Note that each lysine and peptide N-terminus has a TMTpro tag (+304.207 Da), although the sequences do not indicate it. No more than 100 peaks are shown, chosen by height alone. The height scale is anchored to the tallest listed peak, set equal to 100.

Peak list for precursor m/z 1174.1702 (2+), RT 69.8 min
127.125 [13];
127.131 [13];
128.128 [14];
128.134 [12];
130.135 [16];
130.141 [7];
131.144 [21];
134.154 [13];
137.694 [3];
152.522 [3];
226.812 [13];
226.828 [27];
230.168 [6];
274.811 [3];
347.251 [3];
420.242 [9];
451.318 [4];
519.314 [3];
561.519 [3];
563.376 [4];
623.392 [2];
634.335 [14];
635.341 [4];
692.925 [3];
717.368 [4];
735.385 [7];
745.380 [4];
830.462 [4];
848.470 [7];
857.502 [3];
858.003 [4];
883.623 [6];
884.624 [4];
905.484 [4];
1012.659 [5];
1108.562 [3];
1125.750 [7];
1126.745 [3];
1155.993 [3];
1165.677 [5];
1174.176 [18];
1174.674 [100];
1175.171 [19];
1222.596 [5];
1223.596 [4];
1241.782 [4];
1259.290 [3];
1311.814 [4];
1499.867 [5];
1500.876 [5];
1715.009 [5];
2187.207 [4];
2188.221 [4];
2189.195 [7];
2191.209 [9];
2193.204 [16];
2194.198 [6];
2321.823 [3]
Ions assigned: 127.13 = tag reporter; 127.13 = tag reporter; 128.13 = tag reporter; 128.13 = tag reporter; 130.14 = tag reporter; 130.14 = tag reporter; 131.14 = tag reporter; 134.15 = tag reporter; 420.24 = b(1)+; 451.32 = y(1)+; 519.31 = b(2)+; 634.34 = b(3)+; 635.34 = b(3)+ 13C; 717.37 = b(4)-H2O+; 735.39 = b(4)+; 830.46 = b(5)-H2O+; 848.47 = b(5)+; 857.50 = y(10)++; 858.00 = y(10)++ 13C; 883.62 = y(2)+; 884.62 = y(2)+ 13C; 905.48 = b(6)+; 1012.66 = y(3)+; 1125.75 = y(4)+; 1126.75 = y(4)+ 13C; 1165.68 = parent-NH3++; 1174.18 = parent++; 1222.60 = b(9)+; 1223.60 = b(9)+ 13C; 1311.81 = y(6)+; 1499.87 = y(8)+; 1500.88 = y(8)+ 13C
Best match: DVDTLGMADIEKK
ID confidence: very strong
Modifications: only the fixed ones
Formula: C84[13C]21H178N18[15N]6O32S
Bond coverage: 11 of 12

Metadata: The proteins had been digested by trypsin. The data come from Orbitrap Fusion Lumos.